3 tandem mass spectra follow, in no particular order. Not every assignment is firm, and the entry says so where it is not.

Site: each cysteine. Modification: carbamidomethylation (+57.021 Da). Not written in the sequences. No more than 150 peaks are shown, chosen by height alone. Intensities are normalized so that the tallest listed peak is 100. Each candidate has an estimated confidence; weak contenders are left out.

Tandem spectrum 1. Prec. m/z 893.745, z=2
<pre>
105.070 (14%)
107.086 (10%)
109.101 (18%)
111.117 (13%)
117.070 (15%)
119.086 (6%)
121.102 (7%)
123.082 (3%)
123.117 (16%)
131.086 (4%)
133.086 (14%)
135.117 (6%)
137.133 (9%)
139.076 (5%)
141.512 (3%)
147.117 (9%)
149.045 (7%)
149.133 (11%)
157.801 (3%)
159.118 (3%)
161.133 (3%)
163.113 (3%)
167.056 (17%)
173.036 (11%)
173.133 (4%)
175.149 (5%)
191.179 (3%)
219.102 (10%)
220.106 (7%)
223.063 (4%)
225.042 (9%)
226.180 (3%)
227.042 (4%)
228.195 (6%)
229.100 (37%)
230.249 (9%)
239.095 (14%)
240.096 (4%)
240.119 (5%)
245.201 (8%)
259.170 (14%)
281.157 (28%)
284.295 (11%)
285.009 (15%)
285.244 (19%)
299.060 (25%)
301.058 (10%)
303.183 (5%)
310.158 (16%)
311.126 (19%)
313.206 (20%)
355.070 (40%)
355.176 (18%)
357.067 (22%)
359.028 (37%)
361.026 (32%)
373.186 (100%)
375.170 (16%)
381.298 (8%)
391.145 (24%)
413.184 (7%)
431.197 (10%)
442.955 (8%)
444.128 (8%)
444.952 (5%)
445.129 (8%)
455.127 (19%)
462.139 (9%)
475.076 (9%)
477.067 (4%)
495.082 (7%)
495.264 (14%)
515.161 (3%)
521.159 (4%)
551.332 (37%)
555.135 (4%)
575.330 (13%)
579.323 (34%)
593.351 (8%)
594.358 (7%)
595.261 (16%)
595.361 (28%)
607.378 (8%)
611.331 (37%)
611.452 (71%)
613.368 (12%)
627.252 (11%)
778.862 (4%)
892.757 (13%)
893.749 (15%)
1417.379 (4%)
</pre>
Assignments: -
ID: unknown

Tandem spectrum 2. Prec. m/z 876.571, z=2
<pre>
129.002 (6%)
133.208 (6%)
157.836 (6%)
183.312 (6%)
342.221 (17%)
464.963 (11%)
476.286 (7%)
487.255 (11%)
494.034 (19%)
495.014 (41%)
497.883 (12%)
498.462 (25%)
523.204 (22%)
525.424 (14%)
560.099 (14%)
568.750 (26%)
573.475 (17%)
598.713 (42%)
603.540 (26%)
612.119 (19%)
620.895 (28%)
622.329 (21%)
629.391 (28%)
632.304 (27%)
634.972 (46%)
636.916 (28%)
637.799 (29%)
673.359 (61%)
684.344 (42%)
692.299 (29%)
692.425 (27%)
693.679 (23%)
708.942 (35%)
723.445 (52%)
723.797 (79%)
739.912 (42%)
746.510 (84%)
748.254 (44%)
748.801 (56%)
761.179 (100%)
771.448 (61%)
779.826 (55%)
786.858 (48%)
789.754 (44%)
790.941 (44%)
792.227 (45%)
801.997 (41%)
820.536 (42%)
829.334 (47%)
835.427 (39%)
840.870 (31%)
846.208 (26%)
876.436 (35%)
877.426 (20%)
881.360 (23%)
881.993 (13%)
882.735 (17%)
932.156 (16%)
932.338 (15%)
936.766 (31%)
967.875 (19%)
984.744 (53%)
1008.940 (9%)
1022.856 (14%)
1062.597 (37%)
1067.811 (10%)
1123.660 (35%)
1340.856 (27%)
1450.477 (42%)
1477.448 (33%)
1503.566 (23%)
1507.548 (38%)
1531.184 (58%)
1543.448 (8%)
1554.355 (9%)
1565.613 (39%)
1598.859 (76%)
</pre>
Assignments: 746.510 y6+
ID: M[Oxidation]RLHLLLLILLLFK (low)

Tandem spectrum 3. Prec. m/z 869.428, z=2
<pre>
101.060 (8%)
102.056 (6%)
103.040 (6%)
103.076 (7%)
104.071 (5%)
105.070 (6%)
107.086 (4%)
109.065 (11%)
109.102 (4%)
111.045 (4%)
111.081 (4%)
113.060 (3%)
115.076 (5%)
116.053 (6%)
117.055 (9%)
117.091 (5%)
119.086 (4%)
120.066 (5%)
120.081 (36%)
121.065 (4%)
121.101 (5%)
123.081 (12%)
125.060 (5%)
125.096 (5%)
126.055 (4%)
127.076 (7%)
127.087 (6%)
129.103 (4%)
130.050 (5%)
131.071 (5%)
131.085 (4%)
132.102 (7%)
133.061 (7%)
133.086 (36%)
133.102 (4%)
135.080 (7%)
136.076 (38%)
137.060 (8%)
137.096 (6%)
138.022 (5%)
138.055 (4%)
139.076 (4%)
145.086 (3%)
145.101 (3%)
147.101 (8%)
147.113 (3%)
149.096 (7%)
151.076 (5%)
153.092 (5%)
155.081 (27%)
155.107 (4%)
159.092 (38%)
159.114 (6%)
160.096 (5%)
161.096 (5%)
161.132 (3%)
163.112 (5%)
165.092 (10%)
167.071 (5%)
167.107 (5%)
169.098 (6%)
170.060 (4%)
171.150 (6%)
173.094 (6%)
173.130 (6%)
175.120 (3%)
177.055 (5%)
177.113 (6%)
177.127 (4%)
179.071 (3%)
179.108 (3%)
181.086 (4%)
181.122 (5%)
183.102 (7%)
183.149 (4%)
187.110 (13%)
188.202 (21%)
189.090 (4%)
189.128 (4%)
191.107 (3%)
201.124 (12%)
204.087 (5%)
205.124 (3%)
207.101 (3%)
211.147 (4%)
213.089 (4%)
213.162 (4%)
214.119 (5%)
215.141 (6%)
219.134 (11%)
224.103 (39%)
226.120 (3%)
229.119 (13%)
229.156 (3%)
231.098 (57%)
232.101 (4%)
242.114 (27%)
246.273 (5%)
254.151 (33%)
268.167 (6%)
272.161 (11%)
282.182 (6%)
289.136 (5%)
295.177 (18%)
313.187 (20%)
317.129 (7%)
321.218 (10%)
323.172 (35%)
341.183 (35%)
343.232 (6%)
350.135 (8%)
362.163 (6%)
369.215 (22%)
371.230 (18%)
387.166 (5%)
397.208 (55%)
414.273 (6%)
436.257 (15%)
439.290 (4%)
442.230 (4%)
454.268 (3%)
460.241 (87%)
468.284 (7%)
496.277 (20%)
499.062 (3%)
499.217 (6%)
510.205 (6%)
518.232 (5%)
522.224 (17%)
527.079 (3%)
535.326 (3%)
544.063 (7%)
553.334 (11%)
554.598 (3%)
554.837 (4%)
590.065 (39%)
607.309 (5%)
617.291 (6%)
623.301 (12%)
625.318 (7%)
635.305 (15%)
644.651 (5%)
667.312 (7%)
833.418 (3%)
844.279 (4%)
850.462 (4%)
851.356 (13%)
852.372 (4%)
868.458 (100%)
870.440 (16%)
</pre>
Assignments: -
ID: no reliable match

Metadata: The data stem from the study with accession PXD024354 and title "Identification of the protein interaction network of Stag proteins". Sample organism: Homo sapiens. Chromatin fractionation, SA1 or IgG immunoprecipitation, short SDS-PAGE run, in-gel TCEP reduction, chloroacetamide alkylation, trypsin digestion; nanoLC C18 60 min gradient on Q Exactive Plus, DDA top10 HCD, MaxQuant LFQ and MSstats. Protein cleavage by trypsin. Charge deconvolution was applied to those fragments whose charge was readable.